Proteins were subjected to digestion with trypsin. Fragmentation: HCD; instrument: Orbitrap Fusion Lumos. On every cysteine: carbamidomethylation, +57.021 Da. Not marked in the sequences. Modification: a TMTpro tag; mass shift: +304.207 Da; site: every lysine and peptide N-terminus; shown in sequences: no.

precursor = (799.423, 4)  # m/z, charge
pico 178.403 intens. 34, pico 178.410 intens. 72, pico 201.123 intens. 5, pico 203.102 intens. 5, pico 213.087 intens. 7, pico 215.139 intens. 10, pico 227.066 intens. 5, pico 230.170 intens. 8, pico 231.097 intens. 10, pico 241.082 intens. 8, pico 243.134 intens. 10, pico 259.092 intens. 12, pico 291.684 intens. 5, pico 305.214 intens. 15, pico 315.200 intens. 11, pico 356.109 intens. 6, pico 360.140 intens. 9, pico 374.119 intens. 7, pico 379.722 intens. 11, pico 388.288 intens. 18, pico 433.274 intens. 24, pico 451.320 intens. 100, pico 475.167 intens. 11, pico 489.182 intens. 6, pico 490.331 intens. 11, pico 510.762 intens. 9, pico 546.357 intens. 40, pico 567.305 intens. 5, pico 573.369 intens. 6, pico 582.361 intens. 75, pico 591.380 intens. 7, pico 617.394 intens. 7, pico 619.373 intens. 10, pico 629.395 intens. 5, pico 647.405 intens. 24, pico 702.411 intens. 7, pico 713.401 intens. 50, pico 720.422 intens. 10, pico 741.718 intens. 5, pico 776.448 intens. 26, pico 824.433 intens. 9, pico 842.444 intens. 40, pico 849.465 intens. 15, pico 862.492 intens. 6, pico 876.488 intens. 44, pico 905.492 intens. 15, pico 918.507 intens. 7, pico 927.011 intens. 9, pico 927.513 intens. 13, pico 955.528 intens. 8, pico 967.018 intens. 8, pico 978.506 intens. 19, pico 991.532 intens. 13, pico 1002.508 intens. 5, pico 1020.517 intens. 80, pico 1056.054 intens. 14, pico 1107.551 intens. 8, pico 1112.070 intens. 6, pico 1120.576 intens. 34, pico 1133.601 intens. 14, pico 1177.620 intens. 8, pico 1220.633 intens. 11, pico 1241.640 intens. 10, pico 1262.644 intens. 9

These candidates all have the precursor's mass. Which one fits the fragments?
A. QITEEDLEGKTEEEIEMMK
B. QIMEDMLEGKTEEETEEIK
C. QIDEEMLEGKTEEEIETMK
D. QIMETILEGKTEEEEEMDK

A, that is, QITEEDLEGKTEEEIEMMK. Matched b and y fragment ions: 21 for A, 3 for B, 5 for C and 3 for D.

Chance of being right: 99%
Explained peaks: 451.320 y1 +K, 582.361 y2 +M, 291.684 y2 2+, 713.401 y3 +M, 842.444 y4 +E, 955.528 y5 +I, 967.018 y11 2+, 433.274 b1 +Q, 546.357 b2 +I, 647.405 b3 +T, 776.448 b4 +E, 905.492 b5 +E, 1020.517 b6 +D, 1133.601 b7 +L, 1262.644 b8 +E, 876.488 b10 2+ +GK, 927.011 b11 2+ +T, 991.532 b12 2+ +E, 1056.054 b13 2+ +E, 1120.576 b14 2+ +E, 1241.640 b16 2+ +IE, 824.433 y4-H2O, 629.395 b3-H2O, 1002.508 b6-H2O, 918.507 b11-NH3 2+, 1112.070 b14-NH3 2+, 203.102 internal TE-CO, 213.087 internal TE-H2O, 215.139 internal IT, 231.097 internal TE, 241.082 internal EE-H2O, 243.134 internal LE, 259.092 internal EE, 356.109 internal EED-H2O, 360.140 internal TEE, 374.119 internal EED, 475.167 internal TEED, 489.182 internal TEEE, 490.331 internal GK, 573.369 internal GKT-H2O, 591.380 internal GKT, 619.373 internal EGK, 720.422 internal EGKT, 305.214 cleaved tag, 927.513 b11 2+ isotope